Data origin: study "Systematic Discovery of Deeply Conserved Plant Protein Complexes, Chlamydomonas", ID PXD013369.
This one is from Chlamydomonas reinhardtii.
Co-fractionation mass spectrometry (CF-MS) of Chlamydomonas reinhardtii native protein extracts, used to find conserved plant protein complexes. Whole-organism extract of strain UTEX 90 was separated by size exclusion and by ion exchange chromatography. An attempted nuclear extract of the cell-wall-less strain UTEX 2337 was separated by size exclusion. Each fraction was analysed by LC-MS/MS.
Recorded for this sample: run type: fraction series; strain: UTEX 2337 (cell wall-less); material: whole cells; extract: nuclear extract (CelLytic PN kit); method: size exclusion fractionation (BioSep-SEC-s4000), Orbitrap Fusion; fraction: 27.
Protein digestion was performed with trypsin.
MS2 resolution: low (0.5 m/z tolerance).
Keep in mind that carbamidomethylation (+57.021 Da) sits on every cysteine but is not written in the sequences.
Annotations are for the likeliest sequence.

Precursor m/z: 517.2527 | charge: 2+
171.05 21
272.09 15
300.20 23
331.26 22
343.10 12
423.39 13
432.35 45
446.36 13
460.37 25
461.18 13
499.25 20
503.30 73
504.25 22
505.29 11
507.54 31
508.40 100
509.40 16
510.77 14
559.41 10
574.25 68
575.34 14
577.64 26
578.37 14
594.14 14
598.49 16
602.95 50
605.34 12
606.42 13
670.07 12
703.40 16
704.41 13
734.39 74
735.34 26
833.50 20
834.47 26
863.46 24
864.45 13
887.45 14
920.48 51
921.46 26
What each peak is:
ion	m/z
b2	171.05
b3	300.20
y3	331.26
y8++	432.35
y4	446.36
b4	460.37
y5	503.30
y5 isotope	504.25
precursor-H2O++	508.40
y6	574.25
y6 isotope	575.34
b7	703.40
y7	734.39
y7 isotope	735.34
y8	863.46
y8 isotope	864.45
b9	887.45
y9	920.48
y9 isotope	921.46
Candidate: LGECAGDALK
Probability: 0.99
PTMs: only the fixed ones
Elemental formula: C42H72N12O16S
Calculated mass: 1032.4910 Da
Mass error: -0.1 ppm
Bonds covered: 8 of 9
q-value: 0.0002
From protein: TOG domain-containing protein (CHLRE_03g149800v5, A0A2K3DVM6)
Protein positions: 1045-1054
Neutral mass: 1032.491 Da
Order taken from the database: A8-L9